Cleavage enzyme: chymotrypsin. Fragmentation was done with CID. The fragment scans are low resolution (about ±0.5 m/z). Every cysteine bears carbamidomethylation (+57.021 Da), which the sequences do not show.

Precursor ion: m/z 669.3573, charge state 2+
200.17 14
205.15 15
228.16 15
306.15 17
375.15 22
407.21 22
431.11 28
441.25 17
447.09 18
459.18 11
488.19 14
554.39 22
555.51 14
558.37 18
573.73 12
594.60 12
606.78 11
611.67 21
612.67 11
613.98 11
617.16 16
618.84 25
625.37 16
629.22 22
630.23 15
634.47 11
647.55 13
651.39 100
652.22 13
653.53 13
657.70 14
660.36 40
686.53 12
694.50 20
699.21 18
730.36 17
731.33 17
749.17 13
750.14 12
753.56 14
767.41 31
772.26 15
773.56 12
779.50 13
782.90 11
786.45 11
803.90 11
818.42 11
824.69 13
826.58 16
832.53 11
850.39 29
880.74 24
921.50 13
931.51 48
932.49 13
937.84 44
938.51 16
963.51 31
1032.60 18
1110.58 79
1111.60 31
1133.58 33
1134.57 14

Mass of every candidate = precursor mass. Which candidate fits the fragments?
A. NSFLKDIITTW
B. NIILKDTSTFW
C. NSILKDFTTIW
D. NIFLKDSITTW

Answer: D

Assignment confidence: 99%
Matched peaks:
mz,ion
1110.58,y9+
931.51,b8+
660.36,prec-H2O++
1133.58,b10+
963.51,y8+
1111.60,y9+ iso1
850.39,y7+
407.21,y3+
375.15,b3+
1032.60,b9+
306.15,y2+
205.15,y1+
228.16,b2+
1134.57,b10+ iso1
200.17,a2+
488.19,b4+
932.49,b8+ iso1
818.42,b7+